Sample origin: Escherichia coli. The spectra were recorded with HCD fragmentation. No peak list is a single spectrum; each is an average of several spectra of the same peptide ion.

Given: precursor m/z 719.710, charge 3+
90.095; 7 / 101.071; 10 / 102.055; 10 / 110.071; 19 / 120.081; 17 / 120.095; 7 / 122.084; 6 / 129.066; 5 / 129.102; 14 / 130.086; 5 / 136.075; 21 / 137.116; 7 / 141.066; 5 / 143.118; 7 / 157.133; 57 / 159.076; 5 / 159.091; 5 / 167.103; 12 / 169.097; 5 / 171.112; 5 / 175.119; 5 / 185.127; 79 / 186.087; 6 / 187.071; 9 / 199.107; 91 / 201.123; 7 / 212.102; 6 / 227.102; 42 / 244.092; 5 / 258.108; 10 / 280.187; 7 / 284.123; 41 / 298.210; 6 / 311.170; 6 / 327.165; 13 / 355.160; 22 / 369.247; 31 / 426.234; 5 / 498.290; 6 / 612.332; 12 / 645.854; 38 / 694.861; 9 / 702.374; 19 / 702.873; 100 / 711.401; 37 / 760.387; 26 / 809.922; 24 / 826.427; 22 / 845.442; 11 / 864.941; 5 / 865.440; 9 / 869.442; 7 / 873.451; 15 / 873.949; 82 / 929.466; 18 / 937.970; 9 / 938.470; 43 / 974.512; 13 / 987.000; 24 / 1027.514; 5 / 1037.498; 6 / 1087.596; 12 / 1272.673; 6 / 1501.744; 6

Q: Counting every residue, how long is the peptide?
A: 20 amino acid residues.

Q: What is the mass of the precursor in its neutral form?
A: The calculation (m/z − 1.00728) × 3 returns 2156.108 Da.

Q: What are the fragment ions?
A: 298.210 (y2+ +IR(+10)) | 369.247 (y3+ +A) | 498.290 (y4+ +E) | 612.332 (y5+ +N) | 711.401 (y6+ +V) | 826.427 (y7+ +D) | 645.854 (y11++) | 702.873 (y12++ +N) | 760.387 (y13++ +D) | 809.922 (y14++ +V) | 845.442 (y15++ +A) | 873.949 (y16++ +G) | 938.470 (y17++ +E) | 185.127 (b2+ +AI) | 987.000 (b19++) | 864.941 (y16-H2O++) | 865.440 (y16-NH3++) | 929.466 (y17-H2O++) | 157.133 (a2+) | 129.066 (int(GA)) | 143.118 (int(AV-CO)) | 159.076 (int(EG-CO)) | 171.112 (int(AV)) | 186.087 (int(GQ)) | 187.071 (int(EG)) | 199.107 (int(PE-CO)) | 227.102 (int(PE)) | 244.092 (int(NE)) | 258.108 (int(EGA)) | 284.123 (int(PEG)) | 355.160 (int(PEGA)) | 101.071 (Imm-Q) | 102.055 (Imm-E)

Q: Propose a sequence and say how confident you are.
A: AIPEGAVDNGQLR(+10)DVNEAIR(+10)
Assignment confidence: secure